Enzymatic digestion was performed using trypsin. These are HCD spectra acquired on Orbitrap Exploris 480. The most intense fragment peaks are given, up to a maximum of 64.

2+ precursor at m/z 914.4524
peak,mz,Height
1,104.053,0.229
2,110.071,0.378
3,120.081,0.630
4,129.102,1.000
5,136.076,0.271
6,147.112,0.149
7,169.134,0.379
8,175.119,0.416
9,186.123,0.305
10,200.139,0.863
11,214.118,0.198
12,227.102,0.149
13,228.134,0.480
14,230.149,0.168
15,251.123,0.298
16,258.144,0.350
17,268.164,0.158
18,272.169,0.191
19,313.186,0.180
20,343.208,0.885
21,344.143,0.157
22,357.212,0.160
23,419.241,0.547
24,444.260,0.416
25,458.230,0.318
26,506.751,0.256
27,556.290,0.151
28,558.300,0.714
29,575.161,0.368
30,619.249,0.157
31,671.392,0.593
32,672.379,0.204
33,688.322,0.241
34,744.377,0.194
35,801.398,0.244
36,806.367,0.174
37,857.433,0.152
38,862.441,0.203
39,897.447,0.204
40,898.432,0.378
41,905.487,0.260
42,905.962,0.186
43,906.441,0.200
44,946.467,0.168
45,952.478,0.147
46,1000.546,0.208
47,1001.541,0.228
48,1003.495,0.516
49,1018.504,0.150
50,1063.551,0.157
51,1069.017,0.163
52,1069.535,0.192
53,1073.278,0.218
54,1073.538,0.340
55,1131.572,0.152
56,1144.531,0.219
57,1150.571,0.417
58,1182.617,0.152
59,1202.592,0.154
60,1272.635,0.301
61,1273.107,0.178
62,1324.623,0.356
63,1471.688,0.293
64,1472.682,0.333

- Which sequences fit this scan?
  SGIVFC(pam)FGGNENIPFR (0.90)

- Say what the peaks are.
  120.081 immonium F, 419.241 y3, 1003.495 y9, 1150.571 y10, 175.119 y1, 1324.623 y11, 258.144 b3, 1472.682 y12 M+1, 1471.688 y12, 230.149 a3, 946.467 y8, 357.212 b4

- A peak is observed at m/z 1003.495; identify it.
  The peak at m/z 1003.495 comes from y9, that is, the last 9 residues (GGNENIPFR), charge 1+.

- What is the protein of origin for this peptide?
  Uncharacterized protein (Amuc_1988, B2UNT3), residues 219 to 234.

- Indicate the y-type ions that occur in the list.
  y1, y3, y8, y9, y10, y11 and y12.

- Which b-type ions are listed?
  b3 and b4.